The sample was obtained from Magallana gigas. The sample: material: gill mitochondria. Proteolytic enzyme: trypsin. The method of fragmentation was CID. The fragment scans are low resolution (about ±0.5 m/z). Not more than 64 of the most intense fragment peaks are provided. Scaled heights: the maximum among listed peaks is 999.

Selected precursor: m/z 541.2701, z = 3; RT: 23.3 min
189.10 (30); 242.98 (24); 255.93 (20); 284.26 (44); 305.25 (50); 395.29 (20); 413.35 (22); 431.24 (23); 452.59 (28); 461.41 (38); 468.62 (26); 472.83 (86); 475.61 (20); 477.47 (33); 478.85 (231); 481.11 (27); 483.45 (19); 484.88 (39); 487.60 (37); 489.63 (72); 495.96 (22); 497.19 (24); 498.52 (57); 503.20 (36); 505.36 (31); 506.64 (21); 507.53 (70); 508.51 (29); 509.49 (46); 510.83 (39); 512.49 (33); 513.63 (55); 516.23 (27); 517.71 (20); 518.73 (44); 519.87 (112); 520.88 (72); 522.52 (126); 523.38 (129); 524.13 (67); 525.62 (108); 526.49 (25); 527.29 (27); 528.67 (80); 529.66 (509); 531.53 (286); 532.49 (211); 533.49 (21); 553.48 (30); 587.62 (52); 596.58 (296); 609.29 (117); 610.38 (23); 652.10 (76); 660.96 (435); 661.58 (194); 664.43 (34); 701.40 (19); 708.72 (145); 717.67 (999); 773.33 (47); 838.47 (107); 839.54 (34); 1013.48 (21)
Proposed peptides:
- STLENRPNTPSSYR - probable, 90%
Molecular formula: C67H108N22O25 | Calculated monoisotopic mass: 1620.7856 Da | Explained intensity: 43% | Neutral mass: 1620.788 Da
Peak identities:
  609.29 y5
  461.41 y8^2
  596.58 y10^2
  660.96 y11^2
  717.67 y12^2
  478.85 y12^3
  189.10 b2
  431.24 b4
  701.40 b6
  1013.48 b9
  472.83 y12-H2O^3
  284.26 b3-H2O
  527.29 b5-H2O
  708.72 y12-H2O^2 or y12-NH3^2
  610.38 y5 isotope